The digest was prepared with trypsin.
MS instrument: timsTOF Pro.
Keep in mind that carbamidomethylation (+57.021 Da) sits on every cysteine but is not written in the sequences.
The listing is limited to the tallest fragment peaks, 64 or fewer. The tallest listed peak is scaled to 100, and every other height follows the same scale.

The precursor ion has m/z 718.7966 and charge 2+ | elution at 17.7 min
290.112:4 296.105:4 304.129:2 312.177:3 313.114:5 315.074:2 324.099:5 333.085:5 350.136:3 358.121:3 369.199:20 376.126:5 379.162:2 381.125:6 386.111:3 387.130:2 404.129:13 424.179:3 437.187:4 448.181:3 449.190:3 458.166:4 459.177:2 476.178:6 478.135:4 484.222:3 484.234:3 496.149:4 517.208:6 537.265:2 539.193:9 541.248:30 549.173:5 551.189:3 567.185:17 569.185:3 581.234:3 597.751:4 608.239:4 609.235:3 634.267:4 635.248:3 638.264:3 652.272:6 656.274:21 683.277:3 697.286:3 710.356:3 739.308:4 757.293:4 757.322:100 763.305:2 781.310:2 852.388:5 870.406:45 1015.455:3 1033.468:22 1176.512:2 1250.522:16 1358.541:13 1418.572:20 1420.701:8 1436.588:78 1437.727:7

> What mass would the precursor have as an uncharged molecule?
Neutral mass = 2 × (m/z − 1.00728) = 1435.579 Da.

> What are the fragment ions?
y2	312.177
y3	369.199
y4	484.222
y5	541.248
y6	656.274
y7	757.322
y7++	379.162
y8	870.406
y9	1033.468
y11	1250.522
y12++	683.277
b5	567.185
b7	781.310
y6-H2O	638.264
y7-H2O	739.308
y8-H2O	852.388
y9-H2O	1015.455
b4-H2O	386.111
b5-H2O	549.173
b7-H2O	763.305
a5	539.193
parent	1436.588
internal CY-CO	296.105
internal CY	324.099
internal DGC	333.085
internal GCY	381.125
internal CYI	437.187
internal DGCY	496.149

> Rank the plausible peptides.
ADGCYITDGDGHR
Confidence: 99%

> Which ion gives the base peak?
The peak at m/z 757.322 is assigned to y7, which represents the last 7 residues (TDGDGHR), charge 1+.